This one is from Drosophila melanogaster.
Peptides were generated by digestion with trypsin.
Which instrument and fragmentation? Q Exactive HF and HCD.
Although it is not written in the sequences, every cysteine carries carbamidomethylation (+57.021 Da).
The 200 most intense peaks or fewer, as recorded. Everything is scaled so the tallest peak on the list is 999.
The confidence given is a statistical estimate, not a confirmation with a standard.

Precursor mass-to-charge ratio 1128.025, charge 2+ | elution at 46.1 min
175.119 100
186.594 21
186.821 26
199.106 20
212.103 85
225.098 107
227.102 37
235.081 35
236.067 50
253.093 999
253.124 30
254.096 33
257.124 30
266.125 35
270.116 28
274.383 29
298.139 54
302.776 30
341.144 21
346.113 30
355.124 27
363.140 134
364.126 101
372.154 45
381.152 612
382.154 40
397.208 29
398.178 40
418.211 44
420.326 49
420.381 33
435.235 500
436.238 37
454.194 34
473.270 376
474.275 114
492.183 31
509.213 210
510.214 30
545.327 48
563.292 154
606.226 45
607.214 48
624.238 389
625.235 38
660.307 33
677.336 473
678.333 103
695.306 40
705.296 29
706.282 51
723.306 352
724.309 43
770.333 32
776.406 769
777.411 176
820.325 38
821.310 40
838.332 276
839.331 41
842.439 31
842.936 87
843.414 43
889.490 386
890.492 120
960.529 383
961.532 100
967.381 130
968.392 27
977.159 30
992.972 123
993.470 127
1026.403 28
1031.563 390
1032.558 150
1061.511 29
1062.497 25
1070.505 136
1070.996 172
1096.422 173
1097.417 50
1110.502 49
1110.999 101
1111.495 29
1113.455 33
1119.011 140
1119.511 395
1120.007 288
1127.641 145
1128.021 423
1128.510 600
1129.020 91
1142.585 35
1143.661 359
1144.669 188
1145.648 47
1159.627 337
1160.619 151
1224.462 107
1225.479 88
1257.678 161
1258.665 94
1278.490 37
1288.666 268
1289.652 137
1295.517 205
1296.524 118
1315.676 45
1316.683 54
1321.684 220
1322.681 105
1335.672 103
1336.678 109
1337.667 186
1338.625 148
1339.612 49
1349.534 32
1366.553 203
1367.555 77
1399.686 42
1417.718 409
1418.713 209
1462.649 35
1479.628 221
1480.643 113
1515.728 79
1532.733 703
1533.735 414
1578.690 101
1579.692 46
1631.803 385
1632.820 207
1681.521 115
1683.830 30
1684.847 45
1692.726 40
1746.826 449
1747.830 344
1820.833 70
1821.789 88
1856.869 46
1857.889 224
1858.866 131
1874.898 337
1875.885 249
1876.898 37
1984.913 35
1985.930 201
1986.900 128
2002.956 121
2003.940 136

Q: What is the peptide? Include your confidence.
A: DHQQDVDEEQAAIVNQPYR
Reliability: 99%

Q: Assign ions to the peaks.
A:
253.09 b2
776.41 y6
1532.73 y13
381.15 b3
435.24 y3
677.34 y5
1746.83 y15
1128.02 p++
1533.74 y13 isotope
1417.72 y12
1119.51 p-NH3++
1031.56 y9
624.24 b5
889.49 y7
1631.80 y14
960.53 y8
723.31 b6
1747.83 y15 isotope
1874.90 y16
1159.63 y10
1120.01 p-NH3++ isotope
838.33 b7
1288.67 y11
1875.89 y16 isotope
1479.63 b13
509.21 b4
1418.71 y12 isotope
1632.82 y14 isotope
1295.52 b11
1366.55 b12
1985.93 y17-NH3
777.41 y6 isotope
1096.42 b9
563.29 y4
1032.56 y9 isotope
1119.01 p-H2O++
1070.51 y18++
363.14 b3-H2O
967.38 b8
993.47 y17-H2O++ isotope
992.97 y17-H2O++
2002.96 y17
890.49 y7 isotope
1296.52 b11 isotope
1480.64 b13 isotope
225.10 a2
1224.46 b10
678.33 y5 isotope
1578.69 b14
364.13 b3-NH3
961.53 y8 isotope
175.12 y1
1515.73 y13-NH3
1367.56 b12 isotope
706.28 b6-NH3
1097.42 b9 isotope
607.21 b5-NH3
1856.87 y16-H2O
1579.69 b14 isotope
606.23 b5-H2O
372.15 int QQD
418.21 y3-NH3
724.31 b6 isotope
1399.69 y12-H2O
839.33 b7 isotope
1692.73 b15
382.15 b3 isotope
695.31 a6
821.31 b7-NH3
820.33 b7-H2O
436.24 y3 isotope
1278.49 b11-NH3
1876.90 y16 2nd isotope
235.08 b2-H2O
1984.91 y17-H2O
266.13 int HQ
1142.59 y10-NH3
660.31 y5-NH3
254.10 b2 isotope
1349.53 b12-NH3
492.18 b4-NH3
510.21 b4 isotope
257.12 int QQ
1061.51 y18-H2O++
705.30 b6-H2O
968.39 b8 isotope

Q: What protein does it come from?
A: Z band alternatively spliced PDZ-motif protein 66, isoform E (Zasp66, Q8IQB4), residues 203 to 221 (not unique: other genes encoding it, 1).

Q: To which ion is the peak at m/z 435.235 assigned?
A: At m/z 435.235: y3, corresponding to the last 3 residues (PYR), charge 1+.